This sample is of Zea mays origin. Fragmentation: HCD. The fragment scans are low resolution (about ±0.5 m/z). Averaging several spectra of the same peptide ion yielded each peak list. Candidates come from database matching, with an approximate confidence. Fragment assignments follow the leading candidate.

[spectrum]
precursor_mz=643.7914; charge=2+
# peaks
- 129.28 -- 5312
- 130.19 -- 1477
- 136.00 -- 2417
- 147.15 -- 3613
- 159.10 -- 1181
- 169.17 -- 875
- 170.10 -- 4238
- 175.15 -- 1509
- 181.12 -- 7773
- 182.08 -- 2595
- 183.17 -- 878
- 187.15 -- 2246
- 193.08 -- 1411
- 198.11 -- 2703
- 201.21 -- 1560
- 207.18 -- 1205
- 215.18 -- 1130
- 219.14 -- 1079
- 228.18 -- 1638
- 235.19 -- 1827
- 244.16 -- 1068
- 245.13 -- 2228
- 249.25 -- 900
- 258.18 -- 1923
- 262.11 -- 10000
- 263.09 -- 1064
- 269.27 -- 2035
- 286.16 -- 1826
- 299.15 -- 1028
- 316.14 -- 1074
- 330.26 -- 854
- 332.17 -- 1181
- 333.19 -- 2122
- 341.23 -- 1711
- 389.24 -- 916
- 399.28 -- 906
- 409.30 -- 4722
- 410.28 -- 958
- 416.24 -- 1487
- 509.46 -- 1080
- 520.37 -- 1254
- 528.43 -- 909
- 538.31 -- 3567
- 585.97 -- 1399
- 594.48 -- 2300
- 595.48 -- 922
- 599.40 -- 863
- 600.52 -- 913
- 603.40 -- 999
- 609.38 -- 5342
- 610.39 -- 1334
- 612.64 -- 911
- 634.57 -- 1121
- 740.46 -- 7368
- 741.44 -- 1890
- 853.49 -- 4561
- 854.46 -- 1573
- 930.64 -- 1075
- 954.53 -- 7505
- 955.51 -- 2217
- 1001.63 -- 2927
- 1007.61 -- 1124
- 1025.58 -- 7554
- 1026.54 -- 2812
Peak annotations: 147.15 = y1 +K; 409.30 = y3 +FD; 538.31 = y4 +E; 609.38 = y5 +A; 740.46 = y6 +M; 853.49 = y7 +L; 954.53 = y8 +T; 1025.58 = y9 +A; 262.11 = b2 +NM(ox); 333.19 = b3 +A; 245.13 = b2-NH3; 316.14 = b3-NH3; 416.24 = b4-H2O; 244.16 = b2-H2O or y2-H2O; 410.28 = y3 13C; 610.39 = y5 13C; 741.44 = y6 13C; 854.46 = y7 13C; 955.51 = y8 13C; 1026.54 = y9 13C
Ranking:
* NM(ox)ATLMAEFDK	firm, 99%
Modified residues: oxidation on M2
Formula: C54H87N13O19S2
Theoretical neutral mass: 1285.5683 Da
Matched intensity: 49%
Bond coverage: 8 of 10
Order taken from the database: N1-M2, F9-D10